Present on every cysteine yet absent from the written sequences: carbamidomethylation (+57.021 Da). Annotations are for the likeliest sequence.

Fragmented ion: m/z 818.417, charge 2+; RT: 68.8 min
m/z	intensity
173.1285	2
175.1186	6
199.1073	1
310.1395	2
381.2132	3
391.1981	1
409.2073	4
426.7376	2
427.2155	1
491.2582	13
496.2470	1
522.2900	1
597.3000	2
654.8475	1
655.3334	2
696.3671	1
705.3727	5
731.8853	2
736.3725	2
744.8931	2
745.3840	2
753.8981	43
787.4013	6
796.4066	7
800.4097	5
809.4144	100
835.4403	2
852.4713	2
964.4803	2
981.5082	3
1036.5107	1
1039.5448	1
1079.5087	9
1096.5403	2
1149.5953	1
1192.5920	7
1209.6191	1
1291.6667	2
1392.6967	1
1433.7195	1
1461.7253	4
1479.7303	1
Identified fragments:
y1+: 175.1186
y4+: 496.2470
y5+: 597.3000
y7+: 852.4713
y7++: 426.7376
y8+: 981.5082
y8++: 491.2582
y9+: 1096.5403
y10+: 1209.6191
y11++: 654.8475
y12++: 705.3727
y13++: 753.8981
b4+: 427.2155
b6+: 655.3334
b9+: 1039.5448
b13+: 1461.7253
y6-NH3+: 736.3725
y7-NH3+: 835.4403
y8-NH3+: 964.4803
y9-NH3+: 1079.5087
y10-NH3+: 1192.5920
y11-NH3+: 1291.6667
y12-NH3+: 1392.6967
y12-H2O++: 696.3671
y13-H2O++: 744.8931
y13-NH3++: 745.3840
b3-H2O+: 310.1395
b4-H2O+: 409.2073
b5-H2O+: 522.2900
a2+: 199.1073
a13+: 1433.7195
precursor-H2O++: 809.4144
Peptide: EPTVIDEVRTGTYR, probability 99%
Elemental formula: C70H114N20O25
Monoisotopic mass: 1634.8264 Da
Bond coverage: 10 of 13
Neutral mass: 1634.819 Da
Peptide ends: one end was not made by the enzyme
Stretches of unproven order: V8-R9, G11-Y13

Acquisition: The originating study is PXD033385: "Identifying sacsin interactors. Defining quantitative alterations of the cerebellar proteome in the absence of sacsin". The study's record names Homo sapiens and Mus musculus. Sample conditions: strain: C57BL/6; material: cerebellum; genotype: wild type; extract: whole tissue lysate (8 M urea); method: Orbitrap Exploris 480. Proteins were digested with trypsin. The fragments were produced by HCD.